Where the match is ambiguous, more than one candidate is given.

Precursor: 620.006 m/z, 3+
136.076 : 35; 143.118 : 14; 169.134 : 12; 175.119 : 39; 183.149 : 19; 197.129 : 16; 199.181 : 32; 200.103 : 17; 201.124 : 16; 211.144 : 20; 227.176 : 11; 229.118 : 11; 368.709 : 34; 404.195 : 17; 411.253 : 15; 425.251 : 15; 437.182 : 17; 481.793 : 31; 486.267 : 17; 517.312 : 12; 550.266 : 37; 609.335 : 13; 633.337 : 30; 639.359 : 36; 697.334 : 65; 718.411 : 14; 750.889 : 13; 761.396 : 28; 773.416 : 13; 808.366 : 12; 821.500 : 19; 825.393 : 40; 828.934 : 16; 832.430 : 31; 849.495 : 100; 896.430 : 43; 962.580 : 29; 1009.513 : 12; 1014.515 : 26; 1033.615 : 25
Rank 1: GATGRPVPLLAQFLM[+15.9949]DR 0.99
PTMs: oxidation on M15 | Formula: C82H136N24O23S | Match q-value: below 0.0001 | Neutral mass: 1856.996 Da | Residues the ladder does not order: G1-V7, M15-D16
Fragment annotation:
136.076 : 35 unknown; 143.118 : 14 unknown; 169.134 : 12 int. PV-CO; 175.119 : 39 y1; 183.149 : 19 int. PL-CO; 197.129 : 16 int. PV; 199.181 : 32 int. LL-CO; 200.103 : 17 int. AQ; 201.124 : 16 unknown; 211.144 : 20 int. PL; 227.176 : 11 int. LL; 229.118 : 11 unknown; 368.709 : 34 b8++; 404.195 : 17 y6-H2O++; 411.253 : 15 unknown; 425.251 : 15 b9++; 437.182 : 17 y3; 481.793 : 31 b10++; 486.267 : 17 y4-CH4SO; 517.312 : 12 b11++; 550.266 : 37 y4; 609.335 : 13 unknown; 633.337 : 30 y5-CH4SO; 639.359 : 36 b7; 697.334 : 65 y5; 718.411 : 14 unknown; 750.889 : 13 unknown; 761.396 : 28 y6-CH4SO; 773.416 : 13 unknown; 808.366 : 12 y6-NH3; 821.500 : 19 a9; 825.393 : 40 y6; 828.934 : 16 unknown; 832.430 : 31 y7-CH4SO; 849.495 : 100 b9; 896.430 : 43 y7; 962.580 : 29 b10; 1009.513 : 12 y8; 1014.515 : 26 unknown; 1033.615 : 25 b11

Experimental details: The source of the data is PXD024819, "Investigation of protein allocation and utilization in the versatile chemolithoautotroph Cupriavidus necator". Sampled organism(s): Cupriavidus necator H16. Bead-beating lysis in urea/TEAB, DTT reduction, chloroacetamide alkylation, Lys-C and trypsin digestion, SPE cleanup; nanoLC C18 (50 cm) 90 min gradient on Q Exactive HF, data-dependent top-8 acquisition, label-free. Recorded for this sample: strain: H16 (DSM 428); genome: GCA_000009285.2; material: whole cells; setting: chemostat steady state; medium: minimal medium, ammonium limitation (fructose carbon source); dilution rate: 0.25 per hour. Enzymatic digestion was performed using trypsin. Precursors were fragmented using HCD; instrument: Q Exactive HF.